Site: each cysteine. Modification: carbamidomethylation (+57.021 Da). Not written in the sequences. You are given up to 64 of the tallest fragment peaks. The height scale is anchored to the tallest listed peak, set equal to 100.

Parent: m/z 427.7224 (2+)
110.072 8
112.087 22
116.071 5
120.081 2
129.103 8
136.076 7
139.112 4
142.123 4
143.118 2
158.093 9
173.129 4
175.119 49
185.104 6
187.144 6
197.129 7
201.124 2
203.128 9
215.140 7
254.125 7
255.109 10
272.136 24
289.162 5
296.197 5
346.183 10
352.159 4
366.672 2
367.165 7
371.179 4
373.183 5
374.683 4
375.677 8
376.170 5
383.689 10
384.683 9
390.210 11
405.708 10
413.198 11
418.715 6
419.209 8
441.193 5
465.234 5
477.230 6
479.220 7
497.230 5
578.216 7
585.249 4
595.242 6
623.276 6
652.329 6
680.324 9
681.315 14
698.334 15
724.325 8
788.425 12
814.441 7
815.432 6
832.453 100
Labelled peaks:
- 175.12: y1 +R
- 289.16: y2 +N
- 390.21: y3 +T
- 371.18: y6^2+ +TVE[+21.9819]
- 215.14: b2 +LT
- 465.23: b4 +VE[+21.9819]
- 680.32: b6 +TN
- 158.09: y1-NH3
- 272.14: y2-NH3
- 373.18: y3-NH3
- 623.28: y5-NH3
- 724.33: y6-NH3
- 197.13: b2-H2O
- 296.20: b3-H2O
- 187.14: a2
- 652.33: a6
- 418.72: parent-H2O^2+
- 419.21: parent-NH3^2+
- 112.09: imm. R-NH3
Hits:
- LTVETNR + a sodium ion in place of a proton (+21.982 Da) (site open) (strong, 90%)

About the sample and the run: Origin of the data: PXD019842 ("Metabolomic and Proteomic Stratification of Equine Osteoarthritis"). Species: Equus caballus. Sample conditions: material: synovial fluid; extract: native (no depletion). The peptides result from digestion with trypsin. The mass spectrometer was Q Exactive.